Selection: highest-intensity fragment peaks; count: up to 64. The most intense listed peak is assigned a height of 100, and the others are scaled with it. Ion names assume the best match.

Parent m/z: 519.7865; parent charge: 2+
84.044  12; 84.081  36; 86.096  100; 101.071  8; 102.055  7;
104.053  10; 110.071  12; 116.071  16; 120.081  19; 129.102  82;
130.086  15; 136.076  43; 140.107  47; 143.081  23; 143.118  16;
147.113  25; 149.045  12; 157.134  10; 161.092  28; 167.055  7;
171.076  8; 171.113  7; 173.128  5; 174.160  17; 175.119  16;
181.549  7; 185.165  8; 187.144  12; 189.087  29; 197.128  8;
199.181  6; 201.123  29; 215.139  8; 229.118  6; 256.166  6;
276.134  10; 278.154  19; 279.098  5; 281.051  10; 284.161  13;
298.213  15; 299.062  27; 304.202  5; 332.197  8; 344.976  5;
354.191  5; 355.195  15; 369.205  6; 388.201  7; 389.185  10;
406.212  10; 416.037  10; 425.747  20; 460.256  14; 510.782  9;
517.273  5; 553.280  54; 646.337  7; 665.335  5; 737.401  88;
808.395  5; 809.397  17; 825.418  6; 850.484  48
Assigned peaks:
147.11: y1
278.15: y2
406.21: y3
553.28: y4
737.40: y5
369.21: y5(2+)
850.48: y6
425.75: y6(2+)
189.09: b2
129.10: y1-H2O
130.09: y1-NH3
388.20: y3-H2O
389.19: y3-NH3
171.08: b2-H2O
284.16: b3-H2O
161.09: a2
510.78: precursor-H2O(2+)
187.14: TI-CO internal
197.13: TI-H2O internal
215.14: TI internal
276.13: FQ internal
298.21: IK(+56.03) internal
304.20: K(+56.03)F-CO internal
332.20: K(+56.03)F internal
460.26: K(+56.03)FQ internal
84.04: Q-NH3 immonium
84.08: K-NH3 immonium
86.10: L/I immonium
101.07: Q immonium
104.05: M immonium
120.08: F immonium
Possible peptides:
1. STIK(+56.03)FQMK 90%
Modified residues: propionylation on K4 | Chemical formula: C47H79N11O13S | Precursor error: +0.5 ppm | Cleavages seen: 6 of 7 | Source protein: Large ribosomal subunit protein uL1 (RPL10A, P62906) | Location: 153-160 | Precursor neutral mass: 1037.558 Da

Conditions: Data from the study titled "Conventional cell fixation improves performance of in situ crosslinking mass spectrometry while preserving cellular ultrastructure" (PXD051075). Species listed for the study: Escherichia coli and Homo sapiens. Conditions of this sample: strain: A549; material: cells; treatment: 4% formaldehyde fixation; dose: 1 mM labeling reagent; time: 30 min labeling; medium: Ham's F-12K with 10% FBS. The digestion used trypsin. Spectra from Orbitrap Eclipse, fragmentation method HCD.